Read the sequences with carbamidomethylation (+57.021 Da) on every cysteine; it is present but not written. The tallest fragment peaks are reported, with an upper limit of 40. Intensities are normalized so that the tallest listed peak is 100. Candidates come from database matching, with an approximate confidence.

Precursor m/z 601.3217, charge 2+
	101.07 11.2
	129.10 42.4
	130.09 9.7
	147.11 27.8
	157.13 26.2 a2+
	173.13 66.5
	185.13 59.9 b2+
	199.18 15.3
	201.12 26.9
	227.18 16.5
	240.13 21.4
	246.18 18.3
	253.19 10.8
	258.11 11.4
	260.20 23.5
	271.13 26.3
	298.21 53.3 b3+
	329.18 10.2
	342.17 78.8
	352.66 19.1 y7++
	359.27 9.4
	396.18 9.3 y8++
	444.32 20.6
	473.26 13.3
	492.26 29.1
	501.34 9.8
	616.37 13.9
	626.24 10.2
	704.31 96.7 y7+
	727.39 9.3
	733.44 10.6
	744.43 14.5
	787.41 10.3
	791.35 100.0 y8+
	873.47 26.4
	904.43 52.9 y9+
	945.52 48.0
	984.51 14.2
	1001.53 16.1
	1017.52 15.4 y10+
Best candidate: ALLLSPSCGGAR
Conf.: very likely, 90%
Elemental formula: C50H88N16O16S | Monoisotopic mass: 1200.6285 Da | Error: +0.3 ppm | Neutral mass: 1200.629 Da | Stretches of unproven order: A1-L2, P6-R12

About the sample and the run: Experimental condition: run type: standard. Precursors were fragmented using HCD. Material: synthetic peptides.